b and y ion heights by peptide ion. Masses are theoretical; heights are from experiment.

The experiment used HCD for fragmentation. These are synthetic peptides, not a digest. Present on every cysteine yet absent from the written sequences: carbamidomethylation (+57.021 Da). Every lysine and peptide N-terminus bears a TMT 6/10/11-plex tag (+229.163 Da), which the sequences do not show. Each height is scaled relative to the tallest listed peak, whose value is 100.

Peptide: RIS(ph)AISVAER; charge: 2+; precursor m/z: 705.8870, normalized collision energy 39
175.119   100 y1
304.162   6 y2
375.199   9 y3
386.271   45 b1
425.741   1 b5²⁺
474.267   4 y4
499.355   2 b2
561.299   9 y5
674.383   7 y6
745.420   14 y7
937.507   3 b6

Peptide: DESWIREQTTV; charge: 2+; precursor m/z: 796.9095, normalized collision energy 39
118.086   5 y1
219.134   19 y2
320.182   1 y3
345.197   80 b1
474.240   47 b2
508.772   15 b6²⁺
561.272   81 b3
573.293   5 b7²⁺
637.322   6 b8²⁺
687.846   2 b9²⁺
733.384   6 y6
738.370   5 b10²⁺
747.351   100 b4
846.468   4 y7
860.435   21 b5
1032.547   4 y8
1119.579   11 y9
1145.579   2 b7
1248.622   17 y10

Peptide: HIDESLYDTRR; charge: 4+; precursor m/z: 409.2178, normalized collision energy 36
166.114   2 y2²⁺
175.119   35 y1
184.118   17 b1²⁺
216.638   96 y3²⁺
240.660   2 b2²⁺
274.151   3 y4²⁺
298.174   34 b3²⁺
331.220   1 y2
355.683   10 y5²⁺
362.695   9 b4²⁺
367.229   100 b1
406.211   7 b5²⁺
412.225   9 y6²⁺
432.268   7 y3
455.741   23 y7²⁺
480.313   10 b2
520.262   20 y8²⁺
547.295   3 y4
577.775   20 y9²⁺
595.340   16 b3
634.318   2 y10²⁺
710.358   3 y5
724.383   8 b4
811.415   11 b5
924.499   2 b6